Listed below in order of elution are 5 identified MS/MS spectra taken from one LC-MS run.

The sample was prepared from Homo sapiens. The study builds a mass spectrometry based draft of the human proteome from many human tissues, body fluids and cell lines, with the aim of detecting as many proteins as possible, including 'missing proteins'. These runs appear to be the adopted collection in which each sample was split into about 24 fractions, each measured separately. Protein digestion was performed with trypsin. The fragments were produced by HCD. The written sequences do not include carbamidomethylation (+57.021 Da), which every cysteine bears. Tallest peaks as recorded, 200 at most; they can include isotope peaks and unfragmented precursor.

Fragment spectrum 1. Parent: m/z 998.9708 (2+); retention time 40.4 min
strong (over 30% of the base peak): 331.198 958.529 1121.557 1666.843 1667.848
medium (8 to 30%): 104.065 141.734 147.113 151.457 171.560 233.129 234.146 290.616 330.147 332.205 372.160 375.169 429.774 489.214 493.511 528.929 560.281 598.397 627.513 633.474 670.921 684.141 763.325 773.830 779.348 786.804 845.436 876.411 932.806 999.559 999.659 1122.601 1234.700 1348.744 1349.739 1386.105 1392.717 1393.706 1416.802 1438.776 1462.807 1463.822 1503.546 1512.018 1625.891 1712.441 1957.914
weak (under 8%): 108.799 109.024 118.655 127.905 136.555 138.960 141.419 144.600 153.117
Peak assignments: 147.113 (y1) | 234.146 (y2) | 331.198 (y3) | 1121.557 (y10) | 372.160 (b3) | 375.169 (int PYN) | 489.214 (int PYNN) | 332.205 (y3 iso1)
Likeliest peptide: (pyro)-QYPYNNLYLERGGDPSK
Posterior probability: 90%
Alternatives: none in contention

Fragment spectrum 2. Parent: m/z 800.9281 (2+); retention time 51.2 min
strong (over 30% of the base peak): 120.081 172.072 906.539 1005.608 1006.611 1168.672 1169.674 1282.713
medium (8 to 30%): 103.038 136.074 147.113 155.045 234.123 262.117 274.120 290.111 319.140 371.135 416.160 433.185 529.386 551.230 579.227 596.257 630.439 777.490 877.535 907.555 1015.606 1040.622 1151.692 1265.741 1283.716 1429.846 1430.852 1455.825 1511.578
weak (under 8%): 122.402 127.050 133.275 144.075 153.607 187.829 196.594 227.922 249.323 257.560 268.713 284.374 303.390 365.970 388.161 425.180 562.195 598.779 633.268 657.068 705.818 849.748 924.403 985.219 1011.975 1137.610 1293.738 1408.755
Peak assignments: 147.113 (y1) | 529.386 (y4) | 777.490 (y6) | 906.539 (y7) | 1005.608 (y8) | 1168.672 (y9) | 1282.713 (y10) | 172.072 (b2) | 319.140 (b3) | 433.185 (b4) | 155.045 (b2-NH3) | 416.160 (b4-NH3) | 579.227 (b5-NH3) | 144.075 (a2) | 234.123 (int NF-CO) | 262.117 (int NF) | 425.180 (int FNY) | 120.081 (imm F) | 136.074 (imm Y) | 1006.611 (y8 iso1) | 1169.674 (y9 iso1) | 1283.716 (y10 iso1)
Likeliest peptide: GNFNYVEFTRILK
Posterior probability: 99%
Alternatives: none in contention

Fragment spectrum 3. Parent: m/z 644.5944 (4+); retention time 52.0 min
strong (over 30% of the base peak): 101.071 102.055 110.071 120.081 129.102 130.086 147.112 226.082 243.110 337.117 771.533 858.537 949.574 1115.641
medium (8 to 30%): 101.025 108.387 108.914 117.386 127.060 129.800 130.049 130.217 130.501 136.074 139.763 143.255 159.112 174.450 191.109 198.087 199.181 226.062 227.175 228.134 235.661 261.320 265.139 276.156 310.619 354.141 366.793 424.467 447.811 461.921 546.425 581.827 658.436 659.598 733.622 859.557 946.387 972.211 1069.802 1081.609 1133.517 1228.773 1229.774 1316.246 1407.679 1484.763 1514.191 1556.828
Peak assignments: 147.112 (y1) | 276.156 (y2) | 658.436 (y5) | 858.537 (y7) | 1115.641 (y9) | 243.110 (b2) | 129.102 (y1-H2O) | 130.086 (y1-NH3) | 226.082 (b2-NH3) | 354.141 (b3-NH3) | 101.071 (a1) | 102.055 (imm E) | 110.071 (imm H)
Likeliest peptide: QNQQDQHQIQVLEQSILRLEK
Posterior probability: 90%
Alternatives: none in contention

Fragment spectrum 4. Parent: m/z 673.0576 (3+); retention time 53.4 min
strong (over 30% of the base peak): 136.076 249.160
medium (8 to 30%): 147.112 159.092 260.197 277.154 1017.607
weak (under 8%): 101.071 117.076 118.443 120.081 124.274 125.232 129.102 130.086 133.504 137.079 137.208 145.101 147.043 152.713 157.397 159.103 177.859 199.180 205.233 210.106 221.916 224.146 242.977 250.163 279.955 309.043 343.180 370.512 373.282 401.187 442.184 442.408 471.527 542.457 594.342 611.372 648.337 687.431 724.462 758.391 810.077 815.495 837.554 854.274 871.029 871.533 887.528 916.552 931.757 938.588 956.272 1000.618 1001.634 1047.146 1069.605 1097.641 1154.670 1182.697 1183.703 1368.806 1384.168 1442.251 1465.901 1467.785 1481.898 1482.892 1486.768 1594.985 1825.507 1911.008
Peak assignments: 147.112 (y1) | 260.197 (y2) | 373.282 (y3) | 687.431 (y5) | 277.154 (b2) | 129.102 (y1-H2O) | 130.086 (y1-NH3) | 249.160 (a2) | 101.071 (imm Q) | 136.076 (imm Y) | 159.092 (imm W) | 137.079 (imm Y iso1) | 250.163 (a2 iso1)
Likeliest peptide: YLINNRLITTQQWLIK
Posterior probability: 90%
Alternatives: none in contention

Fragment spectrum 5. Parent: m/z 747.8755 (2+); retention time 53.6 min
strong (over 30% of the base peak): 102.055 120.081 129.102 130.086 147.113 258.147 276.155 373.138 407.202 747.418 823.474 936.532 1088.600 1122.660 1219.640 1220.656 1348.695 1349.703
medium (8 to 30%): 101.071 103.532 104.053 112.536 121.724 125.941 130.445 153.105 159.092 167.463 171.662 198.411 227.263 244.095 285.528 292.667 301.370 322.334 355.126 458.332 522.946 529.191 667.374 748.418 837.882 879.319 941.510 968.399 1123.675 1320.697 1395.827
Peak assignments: 147.113 (y1) | 276.155 (y2) | 407.202 (y3) | 936.532 (y7) | 373.138 (b3) | 129.102 (y1-H2O) | 130.086 (y1-NH3) | 258.147 (y2-H2O) | 1348.695 (y10-NH3) | 355.126 (b3-H2O) | 102.055 (a1) | 244.095 (int DQ) | 101.071 (imm Q) | 104.053 (imm M) | 120.081 (imm F) | 159.092 (imm W) | 1349.703 (y10-NH3 iso1)
Likeliest peptide: EDQWIRIFMEK
Posterior probability: 99%
Alternatives: none in contention